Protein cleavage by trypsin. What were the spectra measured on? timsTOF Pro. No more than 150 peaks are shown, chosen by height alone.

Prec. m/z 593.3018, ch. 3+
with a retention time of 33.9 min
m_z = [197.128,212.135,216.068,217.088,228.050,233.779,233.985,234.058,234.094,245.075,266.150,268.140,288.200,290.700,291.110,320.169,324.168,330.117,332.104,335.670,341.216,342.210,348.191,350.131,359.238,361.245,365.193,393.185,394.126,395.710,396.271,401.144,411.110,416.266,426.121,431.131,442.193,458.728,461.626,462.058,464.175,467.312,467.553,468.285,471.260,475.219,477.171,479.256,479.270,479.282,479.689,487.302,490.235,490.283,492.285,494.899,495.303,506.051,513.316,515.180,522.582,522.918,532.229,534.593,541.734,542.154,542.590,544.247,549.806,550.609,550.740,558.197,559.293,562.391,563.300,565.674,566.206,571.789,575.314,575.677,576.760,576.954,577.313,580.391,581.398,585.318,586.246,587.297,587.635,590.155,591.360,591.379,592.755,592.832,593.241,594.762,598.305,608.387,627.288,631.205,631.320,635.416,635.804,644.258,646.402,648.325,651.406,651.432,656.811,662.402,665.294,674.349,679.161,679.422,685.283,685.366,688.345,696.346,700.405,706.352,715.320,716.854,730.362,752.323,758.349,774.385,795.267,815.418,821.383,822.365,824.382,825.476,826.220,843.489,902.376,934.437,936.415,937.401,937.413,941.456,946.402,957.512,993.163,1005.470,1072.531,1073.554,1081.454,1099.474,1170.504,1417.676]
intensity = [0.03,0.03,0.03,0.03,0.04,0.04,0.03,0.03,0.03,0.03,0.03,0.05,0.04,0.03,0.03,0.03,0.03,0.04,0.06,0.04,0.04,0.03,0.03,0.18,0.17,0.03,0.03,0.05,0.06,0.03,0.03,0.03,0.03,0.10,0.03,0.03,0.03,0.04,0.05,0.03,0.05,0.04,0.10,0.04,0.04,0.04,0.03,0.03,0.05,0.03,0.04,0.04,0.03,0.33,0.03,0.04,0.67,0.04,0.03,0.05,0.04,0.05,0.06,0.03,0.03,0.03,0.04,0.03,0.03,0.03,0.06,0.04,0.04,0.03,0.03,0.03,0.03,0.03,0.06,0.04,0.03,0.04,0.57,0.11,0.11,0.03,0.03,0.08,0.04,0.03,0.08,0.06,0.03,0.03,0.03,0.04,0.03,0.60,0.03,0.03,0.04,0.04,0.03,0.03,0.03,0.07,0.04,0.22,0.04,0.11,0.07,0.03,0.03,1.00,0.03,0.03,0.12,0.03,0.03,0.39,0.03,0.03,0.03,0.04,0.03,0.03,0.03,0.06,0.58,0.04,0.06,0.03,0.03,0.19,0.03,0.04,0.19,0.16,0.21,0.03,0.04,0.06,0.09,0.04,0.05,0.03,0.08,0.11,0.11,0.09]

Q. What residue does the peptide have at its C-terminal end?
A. That is arginine (R).

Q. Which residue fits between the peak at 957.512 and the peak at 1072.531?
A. Gap of 115.019 observed, consistent with residue mass 115.027 for aspartate (D).

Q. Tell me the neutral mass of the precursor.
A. With 1.00728 as the proton mass, (m/z − 1.00728) × 3 = 1776.884 Da.

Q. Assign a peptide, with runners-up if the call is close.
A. {"QRPLIAYDDESMAIR": 0.99}

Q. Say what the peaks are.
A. 245.075 = internal DE, 268.140 = b2-NH3, 288.200 = y2, 342.210 = y3-NH3, 348.191 = internal IAY, 359.238 = y3, 365.193 = b3-NH3, 394.126 = internal YDD, 467.312 = a4, 479.270 = b8 2+, 490.283 = y4, 495.303 = b4, 541.734 = y9-NH3 2+, 559.293 = y5-H2O, 576.760 = y10-H2O 2+, 577.313 = y5, 580.391 = a5, 587.297 = p-H2O 3+, 587.635 = p-H2O 3+ M+1, 591.360 = b5-NH3, 608.387 = b5, 635.804 = b11-H2O 2+, 651.432 = a6, 662.402 = b6-NH3, 679.422 = b6, 688.345 = y6-H2O, 706.352 = y6, 821.383 = y7, 825.476 = b7-NH3, 936.415 = y8, 937.413 = y8 M+1, 957.512 = b8, 1072.531 = b9, 1081.454 = y9-H2O, 1099.474 = y9, 1170.504 = y10

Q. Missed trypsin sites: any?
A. No missed sites.

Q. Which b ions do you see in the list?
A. b4, b5, b6, b8 and b9.

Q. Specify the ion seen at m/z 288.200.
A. The peak at m/z 288.200 is y2: the last 2 residues (IR), charge 1+.